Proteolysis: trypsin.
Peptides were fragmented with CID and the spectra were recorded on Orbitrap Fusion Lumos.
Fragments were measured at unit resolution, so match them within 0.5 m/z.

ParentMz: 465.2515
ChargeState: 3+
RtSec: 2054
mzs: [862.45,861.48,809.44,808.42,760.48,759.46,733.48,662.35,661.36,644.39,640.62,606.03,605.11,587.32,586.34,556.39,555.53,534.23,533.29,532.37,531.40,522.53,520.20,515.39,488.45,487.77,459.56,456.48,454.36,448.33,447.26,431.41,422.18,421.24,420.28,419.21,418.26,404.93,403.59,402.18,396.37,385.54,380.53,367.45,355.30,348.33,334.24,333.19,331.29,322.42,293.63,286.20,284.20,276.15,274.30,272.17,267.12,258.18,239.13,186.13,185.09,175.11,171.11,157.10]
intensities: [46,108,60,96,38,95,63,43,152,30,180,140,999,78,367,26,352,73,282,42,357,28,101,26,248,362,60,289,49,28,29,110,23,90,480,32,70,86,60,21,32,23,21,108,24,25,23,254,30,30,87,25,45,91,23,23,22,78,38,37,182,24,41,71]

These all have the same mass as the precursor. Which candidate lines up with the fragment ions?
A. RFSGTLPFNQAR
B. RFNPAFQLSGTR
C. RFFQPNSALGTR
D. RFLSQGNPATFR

B, RFNPAFQLSGTR. Ion types: b and y; matched: 7 for A, 22 for B, 4 for C and 3 for D.

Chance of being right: 99%
Assignments:
y4: 420.28
b5: 586.34
b8^2: 487.77
b9^2: 531.40
y5: 533.29
y3: 333.19
y6: 661.36
b7^2 or y8-H2O^2: 431.41
b6^2: 367.45
b7: 861.48
y7: 808.42
y2: 276.15
y4 M+1: 421.24
b5^2: 293.63
y7^2: 404.93
b5 M+1: 587.32
y5 M+1: 534.23
y1-H2O: 157.10
b3: 418.26
b6: 733.48
y7 M+1: 809.44
y6 M+1: 662.35
y6^2: 331.29
b2-H2O: 286.20
y1: 175.11
y4-H2O: 402.18